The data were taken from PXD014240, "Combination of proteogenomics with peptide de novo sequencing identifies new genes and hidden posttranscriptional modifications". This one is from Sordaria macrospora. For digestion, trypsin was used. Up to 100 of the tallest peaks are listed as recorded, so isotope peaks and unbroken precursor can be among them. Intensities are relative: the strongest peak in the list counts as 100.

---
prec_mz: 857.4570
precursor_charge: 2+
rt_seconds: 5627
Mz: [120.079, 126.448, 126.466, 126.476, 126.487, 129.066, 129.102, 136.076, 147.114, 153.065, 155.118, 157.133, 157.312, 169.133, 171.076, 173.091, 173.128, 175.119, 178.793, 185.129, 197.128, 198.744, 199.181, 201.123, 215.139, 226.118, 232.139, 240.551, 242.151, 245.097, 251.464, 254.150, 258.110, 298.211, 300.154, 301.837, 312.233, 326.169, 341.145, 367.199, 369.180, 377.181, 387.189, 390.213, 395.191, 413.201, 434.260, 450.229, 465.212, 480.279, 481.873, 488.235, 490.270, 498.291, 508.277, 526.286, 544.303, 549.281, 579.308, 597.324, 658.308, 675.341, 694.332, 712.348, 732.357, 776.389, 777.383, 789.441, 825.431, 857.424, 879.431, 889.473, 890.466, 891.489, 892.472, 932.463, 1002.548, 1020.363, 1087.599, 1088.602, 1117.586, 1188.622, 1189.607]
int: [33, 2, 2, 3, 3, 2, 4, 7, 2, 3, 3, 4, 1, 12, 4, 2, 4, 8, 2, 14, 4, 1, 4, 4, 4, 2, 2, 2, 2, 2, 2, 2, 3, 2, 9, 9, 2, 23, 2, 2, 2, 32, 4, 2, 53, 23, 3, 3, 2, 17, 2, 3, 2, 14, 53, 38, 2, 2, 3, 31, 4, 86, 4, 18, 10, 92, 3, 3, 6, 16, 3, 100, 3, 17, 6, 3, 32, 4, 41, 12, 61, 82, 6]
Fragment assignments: 175.119 = y1 +R, 450.229 = y4 +STS, 675.341 = y6 +PQ, 776.389 = y7 +T, 889.473 = y8 +I, 1002.548 = y9 +I, 1117.586 = y10 +D, 1188.622 = y11 +A, 326.169 = b3 +(-17.03)-QIT, 413.201 = b4 +S, 526.286 = b5 +I, 597.324 = b6 +A, 712.348 = b7 +D, 825.431 = b8 +I, 658.308 = y6-NH3, 395.191 = b4-H2O, 508.277 = b5-H2O, 579.308 = b6-H2O, 694.332 = b7-H2O, 197.128 = a2, 498.291 = a5, 157.133 = int IA-CO, 173.128 = int SI-CO, 185.129 = int IA, 201.123 = int SI, 215.139 = int IT, 226.118 = int PQ, 300.154 = int IAD, 387.189 = int SIAD
Proposed sequence: (-17.03)-QITSIADIITPQSTSR 99%
Mods: cyclisation to pyroglutamate on the N-terminus
Formula: C73H124N20O27
Theoretical neutral mass: 1712.8945 Da
Mass error: +2.9 ppm
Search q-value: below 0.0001
From protein: Glyoxylate reductase (SMACR_03031, A0A8S8ZVV4)
Species: Sordaria macrospora
Neutral mass: 1712.899 Da